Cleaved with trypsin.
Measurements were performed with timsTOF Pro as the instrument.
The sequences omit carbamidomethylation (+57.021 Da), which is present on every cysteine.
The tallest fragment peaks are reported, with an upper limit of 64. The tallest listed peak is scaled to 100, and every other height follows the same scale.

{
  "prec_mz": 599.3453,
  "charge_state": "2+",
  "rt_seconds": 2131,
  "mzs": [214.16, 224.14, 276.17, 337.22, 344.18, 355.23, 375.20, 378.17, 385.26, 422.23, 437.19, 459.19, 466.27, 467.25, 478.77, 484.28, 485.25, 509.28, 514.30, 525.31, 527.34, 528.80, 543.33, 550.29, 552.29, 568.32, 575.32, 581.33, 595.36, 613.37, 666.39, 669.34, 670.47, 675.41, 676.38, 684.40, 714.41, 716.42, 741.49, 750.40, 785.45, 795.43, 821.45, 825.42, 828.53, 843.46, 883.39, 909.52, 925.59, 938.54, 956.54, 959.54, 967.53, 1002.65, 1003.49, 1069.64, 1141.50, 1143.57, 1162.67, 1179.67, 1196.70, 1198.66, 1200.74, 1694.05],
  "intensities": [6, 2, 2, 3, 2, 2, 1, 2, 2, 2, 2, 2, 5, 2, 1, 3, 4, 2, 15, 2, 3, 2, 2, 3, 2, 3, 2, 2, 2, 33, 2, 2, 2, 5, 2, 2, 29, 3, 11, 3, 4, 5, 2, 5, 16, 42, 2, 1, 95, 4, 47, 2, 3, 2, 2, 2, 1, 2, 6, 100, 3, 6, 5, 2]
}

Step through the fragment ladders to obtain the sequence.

Charge 2+ and m/z 599.3453 put the neutral mass of the precursor at 1196.676 Da.

From a start of water plus a proton (19.018), the y ions read from the C-terminal end:
y(n) 385.26: +366.24 = a gap that this step does not resolve
y(n) 514.30: +129.04 = E
y(n) 613.37: +99.07 = V
y(n) 714.41: +101.04 = T
y(n) 843.46: +129.05 = E
y(n) 956.54: +113.08 = L/I
y(n) 1069.64: +113.10 = L/I
What remains between the final y ion and the whole peptide (MH+)? 128.04 = Q

b ladder from the N-terminus, baseline proton = 1.007:
b(n) 355.23: +354.22 = a gap that this step does not resolve
b(n) 484.28: +129.05 = E
b(n) 684.40: +200.12 = perhaps L/I + S, or T + V (order unknown)

These singly charged ions give only part of the sequence: QLLETVE[366.24]. Each L may be isoleucine.

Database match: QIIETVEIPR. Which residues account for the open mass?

Gap 366.24 -> IPR (366.238)
The peptide's calculated mass is 1196.676 Da.

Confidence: firm
Assignments: a2 214.16, b2-H2O 224.14, internal IET 344.18, b3 355.23, y3 385.26, y7++ 422.23, b4-H2O 466.27, b4-NH3 467.25, y8++ 478.77, b4 484.28, y4 514.30, y5-H2O 595.36, y5 613.37, b6-H2O 666.39, b6 684.40, y6 714.41, b7-H2O 795.43, y7 843.46, y8-H2O 938.54, y8 956.54, y9 1069.64